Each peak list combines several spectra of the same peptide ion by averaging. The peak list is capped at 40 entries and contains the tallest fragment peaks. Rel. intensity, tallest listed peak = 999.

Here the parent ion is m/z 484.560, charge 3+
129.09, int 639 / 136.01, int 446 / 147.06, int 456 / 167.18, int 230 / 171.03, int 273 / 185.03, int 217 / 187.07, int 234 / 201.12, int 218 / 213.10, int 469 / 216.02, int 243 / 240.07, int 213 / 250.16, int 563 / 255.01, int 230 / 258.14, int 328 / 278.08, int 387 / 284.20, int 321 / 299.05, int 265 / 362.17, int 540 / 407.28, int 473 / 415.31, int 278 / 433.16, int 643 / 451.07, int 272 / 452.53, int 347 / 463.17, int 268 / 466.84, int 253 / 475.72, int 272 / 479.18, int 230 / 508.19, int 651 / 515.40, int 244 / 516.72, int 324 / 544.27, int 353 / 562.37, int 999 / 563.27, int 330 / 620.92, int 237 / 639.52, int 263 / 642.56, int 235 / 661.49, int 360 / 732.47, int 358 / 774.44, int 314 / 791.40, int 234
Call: NYETPDAVEASQK
Estimated probability: 99%
Modified residues: none | Molecular formula: C61H94N16O25 | Share of listed intensity explained: 52% | Source protein: Nus factor SuhB (suhB, P0ADG4) | Residues: 22-34 | Protein's organism: Escherichia coli | Residues whose order the peaks leave open: N1-Y2, P5-D6, S11-Q12
Annotation:
  562.37 y(5)
  508.19 b(4)
  433.16 y(4)
  129.09 y(1)-H2O
  250.16 a(2)
  362.17 y(3)
  407.28 b(3)
  147.06 y(1)
  136.01 immonium Y
  278.08 b(2)
  661.49 y(6)
  732.47 y(7)
  563.27 y(5) M+1
  415.31 y(4)-H2O or y(8)-H2O++
  791.40 b(7)

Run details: Sampled organism(s): Escherichia coli. How were the ions fragmented? By HCD. MS2 resolution: low (0.5 m/z tolerance).